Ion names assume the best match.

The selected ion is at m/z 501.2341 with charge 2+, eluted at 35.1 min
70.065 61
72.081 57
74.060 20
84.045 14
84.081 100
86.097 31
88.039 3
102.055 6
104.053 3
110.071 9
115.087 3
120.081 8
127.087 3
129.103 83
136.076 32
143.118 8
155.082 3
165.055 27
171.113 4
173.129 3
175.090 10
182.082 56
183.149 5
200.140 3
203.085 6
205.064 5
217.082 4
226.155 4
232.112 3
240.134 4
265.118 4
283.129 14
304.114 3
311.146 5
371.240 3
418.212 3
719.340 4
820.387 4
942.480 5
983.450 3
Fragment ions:
182.082  y1
283.129  y2
203.085  b2
418.212  b4
719.340  b7
820.387  b8
265.118  y2-H2O
175.090  a2
304.114  int(SDT)
72.081  imm(V)
74.060  imm(T)
84.081  imm(K-NH3)
88.039  imm(D)
136.076  imm(Y)
Call: VCKSVSDTY
Confidence in the match: very strong
Modifications: none
Calculated mass: 1000.4535 Da
Error: +0.1 ppm
Share of listed intensity explained: 51%
Backbone bonds with an ion: 4 of 8
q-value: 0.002
Protein's organism: Homo sapiens
Measured neutral mass: 1000.454 Da
Stretches of unproven order: V1-C2, K3-S4, V5-D7

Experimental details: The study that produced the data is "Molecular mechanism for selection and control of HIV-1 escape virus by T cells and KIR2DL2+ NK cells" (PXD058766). The study covers Homo sapiens and Human immunodeficiency virus 1. Experimental condition: strain: CD4.221-C*12:02; material: B lymphoblastoid cells; treatment: HIV-1 NL4-3 PolV472A infection; genotype: virus Pol V472A mutant; time: 3 days post infection; extract: HLA class I peptides (W6/32 immunoprecipitation); fraction: even fraction pool. A protease was not used on the sample before the peptides were measured. These spectra were measured on Q Exactive HF.